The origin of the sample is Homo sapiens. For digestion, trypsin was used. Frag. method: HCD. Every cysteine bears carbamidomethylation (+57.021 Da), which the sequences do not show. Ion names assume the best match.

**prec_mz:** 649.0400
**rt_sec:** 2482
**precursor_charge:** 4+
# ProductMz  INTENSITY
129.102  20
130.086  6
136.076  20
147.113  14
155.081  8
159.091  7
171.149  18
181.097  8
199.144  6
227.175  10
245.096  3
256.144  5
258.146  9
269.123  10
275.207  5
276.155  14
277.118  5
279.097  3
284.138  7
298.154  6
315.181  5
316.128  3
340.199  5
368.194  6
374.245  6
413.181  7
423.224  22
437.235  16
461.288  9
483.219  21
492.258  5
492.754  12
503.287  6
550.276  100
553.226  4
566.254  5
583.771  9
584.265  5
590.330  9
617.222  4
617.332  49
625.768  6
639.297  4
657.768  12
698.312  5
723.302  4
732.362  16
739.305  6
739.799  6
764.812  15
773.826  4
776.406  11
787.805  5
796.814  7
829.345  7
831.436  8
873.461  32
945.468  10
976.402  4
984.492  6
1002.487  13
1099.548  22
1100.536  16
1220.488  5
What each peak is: y1 147.113 | y2 275.207 | y3 461.288 | y4 590.330 | y5 776.406 | y6 873.461 | y6++ 437.235 | b2 245.096 | b5 617.222 | b11++ 657.768 | b12++ 739.305 | b13++ 796.814 | y1-H2O 129.102 | y1-NH3 130.086 | y7-NH3 984.492 | y7-H2O++ 492.258 | y7-NH3++ 492.754 | b2-CH4SO 181.097 | b5-CH4SO 553.226 | b13-H2O++ 787.805 | internal-PWE 413.181 | Imm-Y 136.076 | Imm-W 159.091
Proposed peptide: M[Oxidation]PQEDERPADEYDQPWEWKK
P(correct): 0.99
Modifications: oxidation on M1; Intensity explained: 32%; Source protein: SH2 domain-containing adapter protein D (SHD, Q96IW2); Organism: Homo sapiens; Order taken from the database: M1-P2, Q3-D5, E6-E11